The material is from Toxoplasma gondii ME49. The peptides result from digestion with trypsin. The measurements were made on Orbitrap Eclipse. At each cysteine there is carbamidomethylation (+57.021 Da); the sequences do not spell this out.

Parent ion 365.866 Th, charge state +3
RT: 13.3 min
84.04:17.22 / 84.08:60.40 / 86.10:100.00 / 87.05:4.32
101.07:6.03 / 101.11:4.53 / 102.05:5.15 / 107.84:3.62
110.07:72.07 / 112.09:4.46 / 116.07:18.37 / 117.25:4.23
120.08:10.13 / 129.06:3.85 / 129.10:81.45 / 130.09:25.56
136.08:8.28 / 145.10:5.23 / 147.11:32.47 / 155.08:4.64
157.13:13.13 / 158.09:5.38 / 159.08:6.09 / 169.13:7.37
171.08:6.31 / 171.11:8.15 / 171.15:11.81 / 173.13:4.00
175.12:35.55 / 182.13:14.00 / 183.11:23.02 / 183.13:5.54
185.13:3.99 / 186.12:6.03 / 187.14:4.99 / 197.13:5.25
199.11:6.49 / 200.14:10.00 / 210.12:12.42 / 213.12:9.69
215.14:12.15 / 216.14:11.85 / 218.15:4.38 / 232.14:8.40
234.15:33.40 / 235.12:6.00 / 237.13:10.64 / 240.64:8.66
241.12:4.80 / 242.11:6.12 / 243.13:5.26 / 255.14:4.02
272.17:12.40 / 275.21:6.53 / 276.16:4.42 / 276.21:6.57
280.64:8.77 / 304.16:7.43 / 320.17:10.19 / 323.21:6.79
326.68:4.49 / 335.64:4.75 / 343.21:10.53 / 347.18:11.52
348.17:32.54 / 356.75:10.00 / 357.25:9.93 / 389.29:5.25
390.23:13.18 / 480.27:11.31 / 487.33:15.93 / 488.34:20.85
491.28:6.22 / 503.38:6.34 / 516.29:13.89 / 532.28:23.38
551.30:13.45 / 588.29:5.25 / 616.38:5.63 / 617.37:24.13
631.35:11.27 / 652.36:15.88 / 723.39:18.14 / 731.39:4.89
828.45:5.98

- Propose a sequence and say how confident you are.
  LASTATAHAPR
Est. probability: 0.99

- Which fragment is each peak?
  m/z 86.10: imm L/I
m/z 110.07: imm H
m/z 112.09: imm R-NH3
m/z 157.13: a2
m/z 158.09: y1-NH3
m/z 175.12: y1
m/z 185.13: b2
m/z 240.64: y4^2
m/z 255.14: y2-NH3
m/z 272.17: y2
m/z 276.16: y5^2
m/z 326.68: y6^2
m/z 343.21: y3
m/z 480.27: y4
m/z 551.30: y5
m/z 652.36: y6
m/z 723.39: y7

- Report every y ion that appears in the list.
  y1, y2, y3, y4, y5, y6 and y7.

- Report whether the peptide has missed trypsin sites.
  No missed sites.

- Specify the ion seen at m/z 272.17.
  m/z 272.17, ion y2, the last 2 residues (PR), charge 1+.

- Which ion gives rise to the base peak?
  You are looking at imm L/I at m/z 86.10, which corresponds to the immonium ion of leucine or isoleucine.